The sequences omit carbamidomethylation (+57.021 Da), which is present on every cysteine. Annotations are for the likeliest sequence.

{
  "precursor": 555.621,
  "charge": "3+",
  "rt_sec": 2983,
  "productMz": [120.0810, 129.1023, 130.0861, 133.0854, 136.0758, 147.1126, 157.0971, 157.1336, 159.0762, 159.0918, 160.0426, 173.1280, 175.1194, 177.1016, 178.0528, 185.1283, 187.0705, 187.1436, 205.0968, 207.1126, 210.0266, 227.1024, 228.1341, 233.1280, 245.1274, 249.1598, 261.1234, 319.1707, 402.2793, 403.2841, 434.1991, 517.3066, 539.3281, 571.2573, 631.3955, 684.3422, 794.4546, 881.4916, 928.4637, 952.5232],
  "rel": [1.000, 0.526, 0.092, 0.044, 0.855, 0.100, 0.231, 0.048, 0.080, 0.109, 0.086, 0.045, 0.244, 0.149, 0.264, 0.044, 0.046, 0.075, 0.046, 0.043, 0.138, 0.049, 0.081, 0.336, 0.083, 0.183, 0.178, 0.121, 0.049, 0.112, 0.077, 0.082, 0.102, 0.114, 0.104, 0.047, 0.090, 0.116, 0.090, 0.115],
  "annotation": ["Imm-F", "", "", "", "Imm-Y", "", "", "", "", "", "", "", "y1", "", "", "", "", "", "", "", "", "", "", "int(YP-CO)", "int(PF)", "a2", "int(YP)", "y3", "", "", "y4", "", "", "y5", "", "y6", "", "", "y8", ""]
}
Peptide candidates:
  LYPYLSPFLHDSGR, probable
Modifications: none | Chemical formula: C79H113N19O21 | Theoretical neutral mass: 1663.8358 Da | Share of listed intensity explained: 52% | Observed mass: 1663.841 Da | Order taken from the database: L1-S6, P7-F8, S12-G13

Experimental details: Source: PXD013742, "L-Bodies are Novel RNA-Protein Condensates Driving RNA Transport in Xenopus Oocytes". Sampled organism(s): Xenopus laevis. The sample: material: oocyte lysate, cross-linked, size-exclusion void-volume fractions; time: stage II oocyte. For digestion, trypsin was used. The instrument used was Q Exactive.